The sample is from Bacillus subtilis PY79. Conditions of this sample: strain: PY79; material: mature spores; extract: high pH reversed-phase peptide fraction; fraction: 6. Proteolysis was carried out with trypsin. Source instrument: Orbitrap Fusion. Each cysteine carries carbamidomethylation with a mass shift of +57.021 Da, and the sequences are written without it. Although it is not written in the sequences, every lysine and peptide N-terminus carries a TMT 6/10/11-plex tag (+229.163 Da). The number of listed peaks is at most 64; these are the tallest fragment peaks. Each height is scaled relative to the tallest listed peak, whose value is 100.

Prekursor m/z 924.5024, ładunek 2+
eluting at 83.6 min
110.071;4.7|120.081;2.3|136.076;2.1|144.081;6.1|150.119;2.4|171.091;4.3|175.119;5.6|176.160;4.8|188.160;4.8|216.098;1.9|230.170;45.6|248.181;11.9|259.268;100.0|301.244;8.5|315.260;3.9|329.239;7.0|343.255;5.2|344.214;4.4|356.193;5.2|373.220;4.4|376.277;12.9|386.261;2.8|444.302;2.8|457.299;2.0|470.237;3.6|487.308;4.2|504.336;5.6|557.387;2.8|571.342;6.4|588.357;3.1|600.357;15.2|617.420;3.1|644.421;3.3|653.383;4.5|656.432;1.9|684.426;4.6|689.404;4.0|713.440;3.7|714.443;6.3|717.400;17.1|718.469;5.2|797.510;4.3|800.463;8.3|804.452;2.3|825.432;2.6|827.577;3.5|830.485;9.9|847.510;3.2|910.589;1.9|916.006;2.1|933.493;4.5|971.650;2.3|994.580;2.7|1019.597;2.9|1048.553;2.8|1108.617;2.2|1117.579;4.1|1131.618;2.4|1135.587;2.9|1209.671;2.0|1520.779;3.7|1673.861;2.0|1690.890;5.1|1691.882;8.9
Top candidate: VGTTEIW[Dioxidation]SIINPTR [0.90]
Mods: dioxidation on W7; Formula: C79[13C]4H135N20[15N]O26; Calculated monoisotopic mass: 1846.9992 Da; Matched intensity: 32%; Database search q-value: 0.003; Source protein: Laccase (cotA, P07788); Residues: 403-416; Taxon: Bacillus subtilis; Precursor neutral mass: 1846.990 Da; Stretches of unproven order: I9-N11, P12-T13
Peak labels: 175.119 [y1], 373.220 [y3], 800.463 [y7], 1131.618 [y9], 329.239 [b1], 386.261 [b2], 487.308 [b3], 588.357 [b4], 717.400 [b5], 830.485 [b6], 1048.553 [b7], 1135.587 [b8], 356.193 [y3-NH3], 470.237 [y4-NH3], 1117.579 [b8-H2O], 301.244 [a1], 689.404 [a5], 230.170 [tag ion]